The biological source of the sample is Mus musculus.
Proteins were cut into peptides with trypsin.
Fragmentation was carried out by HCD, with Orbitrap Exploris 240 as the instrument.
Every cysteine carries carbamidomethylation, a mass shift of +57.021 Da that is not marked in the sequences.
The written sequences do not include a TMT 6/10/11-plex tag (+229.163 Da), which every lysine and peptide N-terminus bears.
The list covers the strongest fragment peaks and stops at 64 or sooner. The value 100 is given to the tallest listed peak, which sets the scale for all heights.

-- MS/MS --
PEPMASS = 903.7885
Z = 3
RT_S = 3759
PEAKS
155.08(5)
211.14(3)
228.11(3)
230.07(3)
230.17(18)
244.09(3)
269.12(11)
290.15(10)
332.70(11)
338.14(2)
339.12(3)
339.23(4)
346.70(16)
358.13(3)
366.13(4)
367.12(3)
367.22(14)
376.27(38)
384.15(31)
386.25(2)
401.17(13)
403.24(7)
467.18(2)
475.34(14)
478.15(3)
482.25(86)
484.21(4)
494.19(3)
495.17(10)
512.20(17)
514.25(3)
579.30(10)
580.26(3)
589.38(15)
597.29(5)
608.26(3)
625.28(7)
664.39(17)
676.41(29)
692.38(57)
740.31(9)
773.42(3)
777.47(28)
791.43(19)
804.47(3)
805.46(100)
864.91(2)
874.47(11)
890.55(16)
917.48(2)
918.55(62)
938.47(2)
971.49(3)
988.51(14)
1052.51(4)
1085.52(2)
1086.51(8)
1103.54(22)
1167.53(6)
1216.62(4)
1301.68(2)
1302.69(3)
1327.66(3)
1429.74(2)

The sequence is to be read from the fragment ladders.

Neutral precursor mass: 2708.344 Da, from m/z 903.7885 at charge 3+.

Reading the y ions from the C-terminus, with water plus a proton (19.018) as the start:
y1 376.27: +357.25 = K(+229.16)
y2 475.34: +99.07 = V
y3 589.38: +114.04 = N
y4 676.41: +87.03 = S
y5 791.43: +115.02 = D
y6 938.47: +147.04 = M(+15.99)
y7 1052.51: +114.04 = N
y8 1167.53: +115.02 = D
Interval from the last y ion to the full peptide (MH+): 1541.82 = unidentified residues

Starting from a proton (1.007), the b series reads from the N-terminus:
b1 367.22: +366.21 = H with the terminal +229.16
b2 482.25: +115.03 = D
b3 579.30: +97.05 = P
b4 692.38: +113.08 = L/I
b5 805.46: +113.08 = L/I
b6 918.55: +113.09 = L/I
b ion 1301.68: +383.13 = unidentified residues
b ion 1429.74: +128.06 = Q

Joining the ladders at b 1429.74 and y 1167.53: 113.09 = L/I

So far the sequence reads HDPLLL[383.13]QLDNM[Oxidation]DSNVK, with masses in place of the unread parts. I and L are not distinguished.

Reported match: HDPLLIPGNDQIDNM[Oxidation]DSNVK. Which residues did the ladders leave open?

383.13 = PGND (calculated 383.144)
Calculated mass 2708.385 Da; observed 2708.344 Da.

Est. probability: 0.99
Matched peaks: int. PG = 155.08 | int. PL = 211.14 | int. ND = 230.07 | cleaved tag = 230.17 | int. DQ = 244.09 | int. PGN = 269.12 | b3++ = 290.15 | a1 = 339.23 | b4++ = 346.70 | int. NDQ = 358.13 | b1 = 367.22 | y1 = 376.27 | int. PGND = 384.15 | b5++ = 403.24 | y2 = 475.34 | b2 = 482.25 | int. PGNDQ = 512.20 | b3 = 579.30 | y3 = 589.38 | int. PGNDQI = 625.28 | a4 = 664.39 | y4 = 676.41 | b4 = 692.38 | y5-H2O = 773.42 | a5 = 777.47 | y5 = 791.43 | b5 = 805.46 | y6-CH4SO = 874.47 | a6 = 890.55 | b6 = 918.55 | y6 = 938.47 | y7-CH4SO = 988.51 | y7 = 1052.51 | y8-CH4SO = 1103.54 | y8 = 1167.53 | y9-CH4SO = 1216.62 | b10 = 1301.68 | b10 isotope = 1302.69 | b11 = 1429.74